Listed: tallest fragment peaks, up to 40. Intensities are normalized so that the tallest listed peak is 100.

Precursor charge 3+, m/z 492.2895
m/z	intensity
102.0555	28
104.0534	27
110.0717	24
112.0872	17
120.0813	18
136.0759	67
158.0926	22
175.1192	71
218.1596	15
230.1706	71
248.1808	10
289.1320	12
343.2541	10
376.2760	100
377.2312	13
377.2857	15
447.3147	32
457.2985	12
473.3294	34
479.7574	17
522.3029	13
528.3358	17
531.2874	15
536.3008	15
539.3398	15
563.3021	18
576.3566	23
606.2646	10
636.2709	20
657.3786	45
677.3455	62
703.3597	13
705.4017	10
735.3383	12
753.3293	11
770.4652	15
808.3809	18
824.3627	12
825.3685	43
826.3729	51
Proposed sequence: (+229.16)-VQAELEEAK(+229.16)
Probability: 99%
Other possibilities: n/a
Modified residues: a TMT 6/10/11-plex tag on the N-terminus and a TMT 6/10/11-plex tag on K9
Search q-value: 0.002
Protein: Lamin B2 (Lmnb2, D3ZLC1)
Position in protein: 120-128
Taxon: Rattus norvegicus
Observed mass: 1473.847 Da
Order not shown by the fragments: V1-Q2
Peak assignments:
mz,ion
102.0555,imm(E)
230.1706,whole tag
376.2760,y_1
447.3147,y_2
457.2985,b_2
528.3358,b_3
576.3566,y_3
657.3786,b_4
705.4017,y_4
770.4652,b_5

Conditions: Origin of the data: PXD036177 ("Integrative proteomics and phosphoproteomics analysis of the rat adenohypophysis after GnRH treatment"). Origin (species): Rattus norvegicus. The sample: material: adenohypophysis; multiplexed conditions: negative control and GnRH (gonadorelin) treated. Digestion of the proteins employed trypsin. Acquisition: HCD on Q Exactive HF.